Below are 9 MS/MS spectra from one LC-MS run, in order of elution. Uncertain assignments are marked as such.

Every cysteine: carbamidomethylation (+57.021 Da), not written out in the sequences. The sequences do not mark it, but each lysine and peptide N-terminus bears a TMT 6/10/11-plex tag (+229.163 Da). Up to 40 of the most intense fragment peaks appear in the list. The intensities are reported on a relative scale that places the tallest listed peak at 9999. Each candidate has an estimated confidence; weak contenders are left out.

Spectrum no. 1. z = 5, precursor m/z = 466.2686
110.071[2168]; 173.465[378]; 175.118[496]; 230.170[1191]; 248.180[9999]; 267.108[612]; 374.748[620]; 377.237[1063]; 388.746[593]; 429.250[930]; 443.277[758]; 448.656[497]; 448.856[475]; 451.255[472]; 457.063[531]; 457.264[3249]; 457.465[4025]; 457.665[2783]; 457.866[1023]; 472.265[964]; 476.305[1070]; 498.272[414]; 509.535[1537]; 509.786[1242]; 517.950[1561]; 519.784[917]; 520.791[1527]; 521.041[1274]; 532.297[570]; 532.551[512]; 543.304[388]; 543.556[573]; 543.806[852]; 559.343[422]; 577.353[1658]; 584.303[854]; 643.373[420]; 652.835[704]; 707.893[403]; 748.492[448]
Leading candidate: no reliable match

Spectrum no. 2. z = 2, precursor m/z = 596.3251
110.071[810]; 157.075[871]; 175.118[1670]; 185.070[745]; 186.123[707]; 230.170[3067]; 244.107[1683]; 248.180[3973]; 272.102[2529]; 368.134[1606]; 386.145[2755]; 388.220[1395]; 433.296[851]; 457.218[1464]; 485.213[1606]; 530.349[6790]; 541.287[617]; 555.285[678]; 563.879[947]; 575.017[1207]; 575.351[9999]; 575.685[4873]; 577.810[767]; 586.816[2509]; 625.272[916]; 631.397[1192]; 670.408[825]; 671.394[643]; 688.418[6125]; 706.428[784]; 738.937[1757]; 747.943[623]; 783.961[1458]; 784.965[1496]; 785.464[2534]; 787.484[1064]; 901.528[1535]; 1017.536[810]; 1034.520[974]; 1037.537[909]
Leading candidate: not identified

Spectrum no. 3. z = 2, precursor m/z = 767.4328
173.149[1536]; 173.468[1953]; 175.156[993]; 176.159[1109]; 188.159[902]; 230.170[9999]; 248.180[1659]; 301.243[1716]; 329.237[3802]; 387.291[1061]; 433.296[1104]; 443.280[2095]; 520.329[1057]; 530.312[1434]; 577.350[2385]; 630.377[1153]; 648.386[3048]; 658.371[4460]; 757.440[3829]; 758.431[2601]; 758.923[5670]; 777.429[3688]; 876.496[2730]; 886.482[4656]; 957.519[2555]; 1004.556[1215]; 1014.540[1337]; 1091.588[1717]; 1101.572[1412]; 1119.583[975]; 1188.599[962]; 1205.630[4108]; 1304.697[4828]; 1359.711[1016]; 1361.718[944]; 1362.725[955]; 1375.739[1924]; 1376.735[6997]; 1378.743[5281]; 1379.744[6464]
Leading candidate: VNTDGNAISGK (0.55)
Labelled peaks: [(433.30, "y2"), (520.33, "y3"), (1091.59, "y9"), (1205.63, "y10"), (329.24, "b1"), (443.28, "b2"), (1014.54, "b8"), (1101.57, "b9"), (1188.60, "y10-NH3"), (301.24, "a1"), (758.43, "prec-H2O++"), (758.92, "prec-NH3++"), (230.17, "tag ion")]

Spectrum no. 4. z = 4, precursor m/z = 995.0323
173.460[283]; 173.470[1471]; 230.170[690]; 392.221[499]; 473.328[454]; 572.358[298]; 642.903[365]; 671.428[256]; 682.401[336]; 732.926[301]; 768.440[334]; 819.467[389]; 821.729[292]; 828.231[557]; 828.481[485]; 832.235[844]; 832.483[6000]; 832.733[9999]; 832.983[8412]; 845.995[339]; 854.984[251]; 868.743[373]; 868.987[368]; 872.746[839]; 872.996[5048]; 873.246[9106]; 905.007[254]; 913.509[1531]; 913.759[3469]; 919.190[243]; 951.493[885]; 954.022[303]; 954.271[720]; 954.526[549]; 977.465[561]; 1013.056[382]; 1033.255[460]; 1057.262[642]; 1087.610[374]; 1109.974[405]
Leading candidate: unidentified

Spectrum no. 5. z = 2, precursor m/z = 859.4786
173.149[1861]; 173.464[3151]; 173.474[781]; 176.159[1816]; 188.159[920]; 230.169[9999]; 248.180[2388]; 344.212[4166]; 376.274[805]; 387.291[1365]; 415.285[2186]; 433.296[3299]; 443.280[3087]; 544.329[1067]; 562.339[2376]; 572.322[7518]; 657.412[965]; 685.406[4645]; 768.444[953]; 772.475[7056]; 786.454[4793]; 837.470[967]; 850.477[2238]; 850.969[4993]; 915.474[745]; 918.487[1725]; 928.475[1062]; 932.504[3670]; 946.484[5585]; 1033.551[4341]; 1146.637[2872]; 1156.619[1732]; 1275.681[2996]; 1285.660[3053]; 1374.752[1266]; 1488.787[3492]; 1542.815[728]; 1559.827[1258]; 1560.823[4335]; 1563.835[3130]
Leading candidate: no reliable match

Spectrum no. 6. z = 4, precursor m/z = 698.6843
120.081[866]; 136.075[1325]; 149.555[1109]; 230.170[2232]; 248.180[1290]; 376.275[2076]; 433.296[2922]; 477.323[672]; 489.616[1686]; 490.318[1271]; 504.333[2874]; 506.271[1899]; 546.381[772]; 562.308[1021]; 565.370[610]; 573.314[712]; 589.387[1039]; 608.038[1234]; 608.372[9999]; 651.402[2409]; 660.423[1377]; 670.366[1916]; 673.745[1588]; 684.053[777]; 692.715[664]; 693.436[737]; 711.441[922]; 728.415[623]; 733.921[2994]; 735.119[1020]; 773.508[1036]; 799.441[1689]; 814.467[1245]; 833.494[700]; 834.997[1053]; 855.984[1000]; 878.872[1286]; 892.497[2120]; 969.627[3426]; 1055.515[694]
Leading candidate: TFAFISKPKDPVIAVNK (0.90)
Labelled peaks: [(376.28, "y1"), (490.32, "y2"), (589.39, "y3"), (660.42, "y4"), (773.51, "y5"), (969.63, "y7"), (608.37, "b10+++"), (673.75, "b12+++"), (711.44, "b13+++"), (735.12, "b14+++"), (120.08, "immonium F"), (230.17, "tag ion")]

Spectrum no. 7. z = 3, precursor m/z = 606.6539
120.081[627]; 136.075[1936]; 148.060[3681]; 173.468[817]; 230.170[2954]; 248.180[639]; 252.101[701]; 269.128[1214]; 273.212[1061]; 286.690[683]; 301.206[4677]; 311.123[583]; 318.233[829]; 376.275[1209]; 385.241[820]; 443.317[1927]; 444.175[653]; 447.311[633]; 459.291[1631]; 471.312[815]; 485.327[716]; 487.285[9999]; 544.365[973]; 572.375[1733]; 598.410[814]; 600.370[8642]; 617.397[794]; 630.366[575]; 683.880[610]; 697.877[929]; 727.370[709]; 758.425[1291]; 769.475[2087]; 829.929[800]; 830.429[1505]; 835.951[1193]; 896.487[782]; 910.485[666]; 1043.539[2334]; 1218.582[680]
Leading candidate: unassigned

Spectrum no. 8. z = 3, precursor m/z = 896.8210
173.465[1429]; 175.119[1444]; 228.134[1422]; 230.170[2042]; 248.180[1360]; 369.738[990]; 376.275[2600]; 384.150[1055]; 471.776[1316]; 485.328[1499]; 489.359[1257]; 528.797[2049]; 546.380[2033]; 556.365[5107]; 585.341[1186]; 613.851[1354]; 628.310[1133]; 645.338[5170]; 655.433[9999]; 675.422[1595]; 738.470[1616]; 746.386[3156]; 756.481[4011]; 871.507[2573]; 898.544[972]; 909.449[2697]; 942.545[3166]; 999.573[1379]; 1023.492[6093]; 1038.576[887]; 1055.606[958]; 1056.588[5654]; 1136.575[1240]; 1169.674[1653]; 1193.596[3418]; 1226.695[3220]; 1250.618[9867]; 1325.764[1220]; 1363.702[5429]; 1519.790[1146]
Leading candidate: no reliable match

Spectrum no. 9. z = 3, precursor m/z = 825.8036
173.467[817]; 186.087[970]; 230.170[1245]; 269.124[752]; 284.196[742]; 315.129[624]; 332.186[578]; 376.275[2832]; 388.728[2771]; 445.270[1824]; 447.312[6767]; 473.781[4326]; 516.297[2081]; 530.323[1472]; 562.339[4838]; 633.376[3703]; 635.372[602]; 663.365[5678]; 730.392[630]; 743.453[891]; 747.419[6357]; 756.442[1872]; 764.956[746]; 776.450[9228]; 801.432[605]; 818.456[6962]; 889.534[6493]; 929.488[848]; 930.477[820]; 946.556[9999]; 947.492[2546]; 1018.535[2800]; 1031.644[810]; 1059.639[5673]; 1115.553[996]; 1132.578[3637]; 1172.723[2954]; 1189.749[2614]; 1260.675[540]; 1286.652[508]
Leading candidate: unknown

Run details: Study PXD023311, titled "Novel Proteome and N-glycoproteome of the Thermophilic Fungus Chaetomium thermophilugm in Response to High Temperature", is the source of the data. Organism: Thermochaetoides thermophila. Recorded for this sample: strain: CGMCC 3.17990; material: mycelium; medium: CCM medium; time: 3 days growth; temperature: 30, 50 and 55 °C mixed in one TMT set; fraction: 16. Proteins were digested with trypsin. Fragment spectra were generated by HCD and measured on Q Exactive Plus.